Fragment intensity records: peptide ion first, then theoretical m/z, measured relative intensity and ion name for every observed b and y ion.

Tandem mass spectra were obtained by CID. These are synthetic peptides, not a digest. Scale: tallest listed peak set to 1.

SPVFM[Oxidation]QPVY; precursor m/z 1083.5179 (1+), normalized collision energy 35
996.486 ; intensité 0.02 (y8)
902.444 ; intensité 0.68 (b8)
899.433 ; intensité 0.03 (y7)
803.376 ; intensité 0.06 (b7)
800.365 ; intensité 0.15 (y6)
706.323 ; intensité 1.00 (b6)
653.296 ; intensité 0.08 (y5)
578.264 ; intensité 0.12 (b5)
506.261 ; intensité 0.10 (y4)
431.229 ; intensité 0.06 (b4)
378.202 ; intensité 0.05 (y3)

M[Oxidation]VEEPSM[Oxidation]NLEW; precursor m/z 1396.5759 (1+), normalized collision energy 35
1249.541 ; intensité 0.01 (y10)
1192.486 ; intensité 0.91 (b10)
1150.472 ; intensité 0.14 (y9)
1063.443 ; intensité 0.46 (b9)
1021.430 ; intensité 0.21 (y8)
950.359 ; intensité 0.08 (b8)
892.387 ; intensité 1.00 (y7)
836.316 ; intensité 0.07 (b7)
795.334 ; intensité 0.01 (y6)
708.302 ; intensité 0.03 (y5)
689.281 ; intensité 0.04 (b6)
602.249 ; intensité 0.01 (b5)
561.267 ; intensité 0.01 (y4)
505.196 ; intensité 0.01 (b4)

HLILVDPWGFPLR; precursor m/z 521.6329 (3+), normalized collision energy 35
1178.636 ; intensité 0.01 (b10)
1031.567 ; intensité 0.05 (b9)
987.505 ; intensité 0.01 (y8)
974.546 ; intensité 0.01 (b8)
872.478 ; intensité 0.04 (y7)
788.466 ; intensité 0.23 (b7)
775.425 ; intensité 0.07 (y6)
713.416 ; intensité 0.01 (y12^2)
694.890 ; intensité 0.01 (b12^2)
691.414 ; intensité 0.64 (b6)
656.874 ; intensité 0.01 (y11^2)
638.348 ; intensité 0.01 (b11^2)
600.332 ; intensité 0.01 (y10^2)
589.346 ; intensité 1.00 (y5)
576.387 ; intensité 0.25 (b5)
543.790 ; intensité 0.01 (y9^2)
532.324 ; intensité 0.27 (y4)
516.287 ; intensité 0.06 (b9^2)
494.256 ; intensité 0.20 (y8^2)
487.777 ; intensité 0.31 (b8^2)
477.318 ; intensité 0.07 (b4)
436.742 ; intensité 0.74 (y7^2)
394.737 ; intensité 0.15 (b7^2)
388.216 ; intensité 0.03 (y6^2)
385.256 ; intensité 0.23 (y3)
364.234 ; intensité 0.02 (b3)
346.211 ; intensité 0.02 (b6^2)
295.176 ; intensité 0.01 (y5^2)
288.697 ; intensité 0.02 (b5^2)
288.203 ; intensité 0.02 (y2)
266.666 ; intensité 0.03 (y4^2)
251.150 ; intensité 0.02 (b2)
239.163 ; intensité 0.01 (b4^2)
193.132 ; intensité 0.01 (y3^2)
175.119 ; intensité 0.01 (y1)

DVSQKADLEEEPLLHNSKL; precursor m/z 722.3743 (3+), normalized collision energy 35
1735.922 ; intensité 0.01 (y15)
1607.828 ; intensité 0.01 (y14)
1567.785 ; intensité 0.02 (b14)
1454.701 ; intensité 0.03 (b13)
1421.763 ; intensité 0.01 (y12)
1308.679 ; intensité 0.02 (y11)
1244.564 ; intensité 0.30 (b11)
1179.637 ; intensité 0.07 (y10)
1115.521 ; intensité 0.20 (b10)
1050.594 ; intensité 0.11 (y9)
1025.544 ; intensité 0.02 (y18^2)
1017.511 ; intensité 0.30 (b18^2)
986.479 ; intensité 0.27 (b9)
976.010 ; intensité 0.77 (y17^2)
953.463 ; intensité 0.30 (b17^2)
932.494 ; intensité 0.08 (y16^2)
921.552 ; intensité 1.00 (y8)
909.947 ; intensité 0.34 (b16^2)
868.465 ; intensité 0.29 (y15^2)
857.436 ; intensité 0.17 (b8)
852.926 ; intensité 0.24 (b15^2)
824.499 ; intensité 0.12 (y7)
804.417 ; intensité 0.29 (y14^2)
784.396 ; intensité 0.05 (b14^2)
768.899 ; intensité 0.10 (y13^2)
744.352 ; intensité 0.21 (b7)
711.415 ; intensité 0.52 (y6)
711.385 ; intensité 0.52 (y12^2)
671.312 ; intensité 0.11 (b12^2)
654.843 ; intensité 0.11 (y11^2)
629.325 ; intensité 0.12 (b6)
622.786 ; intensité 0.07 (b11^2)
598.331 ; intensité 0.42 (y5)
590.322 ; intensité 0.09 (y10^2)
558.288 ; intensité 0.18 (b5)
558.264 ; intensité 0.18 (b10^2)
525.801 ; intensité 0.09 (y9^2)
493.743 ; intensité 0.09 (b9^2)
461.279 ; intensité 0.87 (y8^2)
461.272 ; intensité 0.87 (y4)
430.193 ; intensité 0.03 (b4)
429.222 ; intensité 0.03 (b8^2)
356.211 ; intensité 0.07 (y6^2)
347.229 ; intensité 0.05 (y3)
315.166 ; intensité 0.01 (b6^2)
302.135 ; intensité 0.02 (b3)
299.669 ; intensité 0.07 (y5^2)
260.197 ; intensité 0.04 (y2)
231.140 ; intensité 0.01 (y4^2)
215.103 ; intensité 0.04 (b2)

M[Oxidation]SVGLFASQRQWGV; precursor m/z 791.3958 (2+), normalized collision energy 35
1434.749 ; intensité 0.01 (y13)
1407.684 ; intensité 0.01 (b12)
1347.717 ; intensité 0.05 (y12)
1248.648 ; intensité 0.25 (y11)
1221.604 ; intensité 0.29 (b11)
1191.627 ; intensité 0.05 (y10)
1093.546 ; intensité 0.15 (b10)
1078.543 ; intensité 0.38 (y9)
937.445 ; intensité 0.08 (b9)
931.474 ; intensité 0.38 (y8)
860.437 ; intensité 0.44 (y7)
809.386 ; intensité 0.02 (b8)
773.405 ; intensité 1.00 (y6)
732.856 ; intensité 0.49 (b13^2)
722.354 ; intensité 0.16 (b7)
717.878 ; intensité 0.15 (y13^2)
704.346 ; intensité 0.80 (b12^2)
674.362 ; intensité 0.12 (y12^2)
651.317 ; intensité 0.07 (b6)
645.347 ; intensité 0.33 (y5)
611.306 ; intensité 0.13 (b11^2)
596.317 ; intensité 0.02 (y10^2)
547.277 ; intensité 0.04 (b10^2)
504.249 ; intensité 0.08 (b5)
489.246 ; intensité 0.05 (y4)
466.241 ; intensité 0.01 (y8^2)
391.165 ; intensité 0.05 (b4)
361.187 ; intensité 0.10 (y3)
334.143 ; intensité 0.07 (b3)
235.075 ; intensité 0.04 (b2)

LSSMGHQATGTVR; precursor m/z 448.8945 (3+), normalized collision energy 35
970.441 ; intensité 0.01 (b10)
926.480 ; intensité 0.01 (y9)
812.372 ; intensité 0.01 (b8)
741.335 ; intensité 0.01 (b7)
732.400 ; intensité 0.01 (y7)
616.296 ; intensité 0.40 (y12^2)
613.276 ; intensité 0.01 (b6)
604.341 ; intensité 0.02 (y6)
572.780 ; intensité 1.00 (y11^2)
533.304 ; intensité 0.05 (y5)
529.264 ; intensité 0.13 (y10^2)
485.724 ; intensité 0.01 (b10^2)
476.217 ; intensité 0.01 (b5)
463.744 ; intensité 0.24 (y9^2)
457.213 ; intensité 0.01 (b9^2)
435.233 ; intensité 0.02 (y8^2)
432.257 ; intensité 0.05 (y4)
419.196 ; intensité 0.02 (b4)
406.690 ; intensité 0.02 (b8^2)
375.235 ; intensité 0.01 (y3)
366.704 ; intensité 0.03 (y7^2)
307.142 ; intensité 0.01 (b6^2)
288.155 ; intensité 0.01 (b3)
274.187 ; intensité 0.01 (y2)
267.156 ; intensité 0.01 (y5^2)
201.123 ; intensité 0.09 (b2)
188.121 ; intensité 0.01 (y3^2)
175.119 ; intensité 0.01 (y1)